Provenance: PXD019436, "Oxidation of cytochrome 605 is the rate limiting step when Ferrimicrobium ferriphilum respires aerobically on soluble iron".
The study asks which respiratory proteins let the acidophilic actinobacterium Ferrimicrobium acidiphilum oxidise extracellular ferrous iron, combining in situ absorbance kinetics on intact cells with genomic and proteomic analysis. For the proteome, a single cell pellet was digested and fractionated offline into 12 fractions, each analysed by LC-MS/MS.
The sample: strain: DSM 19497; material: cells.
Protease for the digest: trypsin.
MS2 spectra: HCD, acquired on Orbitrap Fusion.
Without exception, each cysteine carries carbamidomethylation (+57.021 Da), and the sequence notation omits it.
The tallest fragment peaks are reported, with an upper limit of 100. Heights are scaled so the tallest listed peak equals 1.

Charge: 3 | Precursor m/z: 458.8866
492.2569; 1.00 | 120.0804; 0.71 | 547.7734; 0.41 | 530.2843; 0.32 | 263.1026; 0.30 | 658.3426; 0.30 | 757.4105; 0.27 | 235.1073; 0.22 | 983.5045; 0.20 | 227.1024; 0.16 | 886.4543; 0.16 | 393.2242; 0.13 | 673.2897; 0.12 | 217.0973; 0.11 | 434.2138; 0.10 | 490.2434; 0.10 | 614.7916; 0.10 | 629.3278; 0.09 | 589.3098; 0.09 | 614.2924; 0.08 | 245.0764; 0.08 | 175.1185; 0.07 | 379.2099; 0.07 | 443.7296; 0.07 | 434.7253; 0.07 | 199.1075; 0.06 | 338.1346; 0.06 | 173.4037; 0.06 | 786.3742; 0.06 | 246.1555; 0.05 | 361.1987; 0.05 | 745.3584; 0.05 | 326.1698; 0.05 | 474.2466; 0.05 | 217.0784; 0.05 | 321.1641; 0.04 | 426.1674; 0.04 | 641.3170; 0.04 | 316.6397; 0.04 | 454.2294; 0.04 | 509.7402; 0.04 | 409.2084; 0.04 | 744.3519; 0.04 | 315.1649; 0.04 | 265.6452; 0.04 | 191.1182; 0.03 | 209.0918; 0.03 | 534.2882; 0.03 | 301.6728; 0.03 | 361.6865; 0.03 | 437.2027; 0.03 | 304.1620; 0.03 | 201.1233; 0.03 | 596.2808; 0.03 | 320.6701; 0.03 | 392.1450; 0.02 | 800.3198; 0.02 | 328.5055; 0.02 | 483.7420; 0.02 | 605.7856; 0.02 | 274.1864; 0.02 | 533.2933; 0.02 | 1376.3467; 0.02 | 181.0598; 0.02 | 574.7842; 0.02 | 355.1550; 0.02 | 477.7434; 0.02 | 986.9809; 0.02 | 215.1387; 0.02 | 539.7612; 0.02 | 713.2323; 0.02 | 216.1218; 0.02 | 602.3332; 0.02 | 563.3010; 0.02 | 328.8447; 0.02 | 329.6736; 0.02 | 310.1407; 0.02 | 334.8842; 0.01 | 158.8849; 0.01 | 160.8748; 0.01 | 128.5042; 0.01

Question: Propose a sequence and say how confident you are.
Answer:
1. FDEPEVQHFAR: 0.99

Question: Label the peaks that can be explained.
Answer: 120.0804 is imm F, 175.1185 is y1, 199.1075 is internal-EP-CO, 209.0918 is internal-EP-H2O, 227.1024 is internal-EP, 235.1073 is a2, 245.0764 is internal-DE, 246.1555 is y2, 263.1026 is b2, 265.6452 is y4++, 321.1641 is y5-NH3++, 326.1698 is internal-PEV, 328.5055 is y8+++, 329.6736 is y5++, 379.2099 is y6++, 392.1450 is b3, 393.2242 is y3, 434.7253 is y7-H2O++, 443.7296 is y7++, 454.2294 is internal-PEVQ, 483.7420 is y8-NH3++, 492.2569 is y8++, 530.2843 is y4, 547.7734 is y9-H2O++, 614.2924 is y10++, 614.7916 is y10++ 13C, 641.3170 is y5-NH3, 658.3426 is y5, 757.4105 is y6, 886.4543 is y7, 983.5045 is y8
Another precursor seems to contribute: YRNPVDPLDER (3+), giving 304.1620 is y2, 434.2138 is b3, 629.3278 is y5, 744.3519 is y6, 745.3584 is b6